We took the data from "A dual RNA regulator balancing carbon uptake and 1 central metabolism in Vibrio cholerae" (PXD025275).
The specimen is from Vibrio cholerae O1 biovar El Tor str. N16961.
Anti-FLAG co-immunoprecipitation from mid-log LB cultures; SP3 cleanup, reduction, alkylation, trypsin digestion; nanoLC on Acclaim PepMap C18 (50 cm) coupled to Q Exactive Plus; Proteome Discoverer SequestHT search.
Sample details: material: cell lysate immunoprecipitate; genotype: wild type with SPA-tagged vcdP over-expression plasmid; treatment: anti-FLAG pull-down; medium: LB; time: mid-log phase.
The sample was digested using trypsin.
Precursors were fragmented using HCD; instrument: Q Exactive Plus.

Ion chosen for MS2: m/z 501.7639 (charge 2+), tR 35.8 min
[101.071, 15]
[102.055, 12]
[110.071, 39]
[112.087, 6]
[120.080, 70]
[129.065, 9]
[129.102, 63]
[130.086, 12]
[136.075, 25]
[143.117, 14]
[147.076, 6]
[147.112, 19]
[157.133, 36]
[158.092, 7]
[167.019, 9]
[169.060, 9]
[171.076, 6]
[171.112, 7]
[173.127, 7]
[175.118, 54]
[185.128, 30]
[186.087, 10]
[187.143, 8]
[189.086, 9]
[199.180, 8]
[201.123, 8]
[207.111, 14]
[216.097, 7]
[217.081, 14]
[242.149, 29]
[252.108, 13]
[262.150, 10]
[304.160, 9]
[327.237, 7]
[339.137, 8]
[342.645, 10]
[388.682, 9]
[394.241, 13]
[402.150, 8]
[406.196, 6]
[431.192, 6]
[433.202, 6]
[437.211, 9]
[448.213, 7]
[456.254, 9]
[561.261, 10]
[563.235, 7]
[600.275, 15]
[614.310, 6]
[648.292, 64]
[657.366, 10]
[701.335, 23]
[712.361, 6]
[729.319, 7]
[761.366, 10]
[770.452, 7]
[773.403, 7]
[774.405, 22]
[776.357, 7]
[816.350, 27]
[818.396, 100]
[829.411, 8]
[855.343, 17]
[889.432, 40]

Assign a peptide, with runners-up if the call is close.
LAGLSQEER - almost certain

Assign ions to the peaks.
101.07 [immonium Q], 102.06 [immonium E], 112.09 [immonium R-NH3], 157.13 [a(2)], 158.09 [y(1)-NH3], 175.12 [y(1)], 185.13 [b(2)], 242.15 [b(3)], 304.16 [y(2)], 433.20 [y(3)], 561.26 [y(4)], 648.29 [y(5)], 818.40 [y(7)], 889.43 [y(8)]